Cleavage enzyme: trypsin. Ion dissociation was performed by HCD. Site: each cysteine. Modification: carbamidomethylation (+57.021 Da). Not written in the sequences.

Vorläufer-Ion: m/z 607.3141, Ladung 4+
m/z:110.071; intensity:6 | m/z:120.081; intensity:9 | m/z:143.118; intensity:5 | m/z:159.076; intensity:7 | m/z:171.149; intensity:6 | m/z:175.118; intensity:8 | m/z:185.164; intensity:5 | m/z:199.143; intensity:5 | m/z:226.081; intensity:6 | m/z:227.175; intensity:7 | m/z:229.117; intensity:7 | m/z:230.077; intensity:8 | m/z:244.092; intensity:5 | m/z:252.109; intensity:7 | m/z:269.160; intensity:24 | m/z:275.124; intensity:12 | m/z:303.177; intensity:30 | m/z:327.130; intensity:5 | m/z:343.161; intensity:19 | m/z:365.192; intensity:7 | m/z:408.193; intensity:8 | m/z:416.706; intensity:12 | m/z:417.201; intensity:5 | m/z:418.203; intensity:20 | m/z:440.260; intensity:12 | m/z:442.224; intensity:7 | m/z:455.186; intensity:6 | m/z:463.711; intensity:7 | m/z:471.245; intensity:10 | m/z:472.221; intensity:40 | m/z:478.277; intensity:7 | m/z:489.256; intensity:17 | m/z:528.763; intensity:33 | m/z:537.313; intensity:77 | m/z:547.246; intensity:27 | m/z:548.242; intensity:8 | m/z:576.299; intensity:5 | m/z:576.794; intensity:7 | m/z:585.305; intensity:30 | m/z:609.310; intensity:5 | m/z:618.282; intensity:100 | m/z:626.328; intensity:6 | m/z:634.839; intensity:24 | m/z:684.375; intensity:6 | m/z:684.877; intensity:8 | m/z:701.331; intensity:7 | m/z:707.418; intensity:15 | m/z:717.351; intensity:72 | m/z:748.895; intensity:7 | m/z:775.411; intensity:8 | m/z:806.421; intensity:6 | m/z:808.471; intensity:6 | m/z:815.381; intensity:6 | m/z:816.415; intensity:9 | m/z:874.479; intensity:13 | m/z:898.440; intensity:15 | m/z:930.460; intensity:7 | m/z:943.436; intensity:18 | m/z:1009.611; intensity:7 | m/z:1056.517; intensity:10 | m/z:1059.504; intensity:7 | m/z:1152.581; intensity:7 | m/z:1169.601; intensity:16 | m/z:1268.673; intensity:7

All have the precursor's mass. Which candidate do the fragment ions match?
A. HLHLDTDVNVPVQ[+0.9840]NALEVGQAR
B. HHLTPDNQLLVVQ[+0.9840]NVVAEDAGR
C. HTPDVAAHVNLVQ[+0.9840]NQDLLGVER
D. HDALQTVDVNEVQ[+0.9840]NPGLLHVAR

It's B: HHLTPDNQLLVVQ[+0.9840]NVVAEDAGR.

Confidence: 98%
Fragment annotation:
110.071: imm. H
171.149: internal VV-28
175.118: y1
199.143: internal VV
227.175: internal LL
229.117: internal VQ[+0.9840]
230.077: internal DN
244.092: internal Q[+0.9840]N
275.124: b2
303.177: y3
327.130: internal PDN
343.161: internal VQ[+0.9840]N
408.193: b7^2+
418.203: y4
455.186: internal PDNQ
463.711: b8-17^2+
471.245: b4-18
472.221: b8^2+
489.256: b4
528.763: b9^2+
547.246: y5
576.299: b10-18^2+
576.794: b10-17^2+
585.305: b10^2+
618.282: y6
626.328: b11-17^2+
634.839: b11^2+
684.375: b12^2+
684.877: b12^2+ M+1
701.331: b6
717.351: y7
748.895: b13^2+
815.381: b7
816.415: y8
930.460: y9
943.436: b8
1056.517: b9
1059.504: y10
1152.581: b10-17
1169.601: b10
1268.673: b11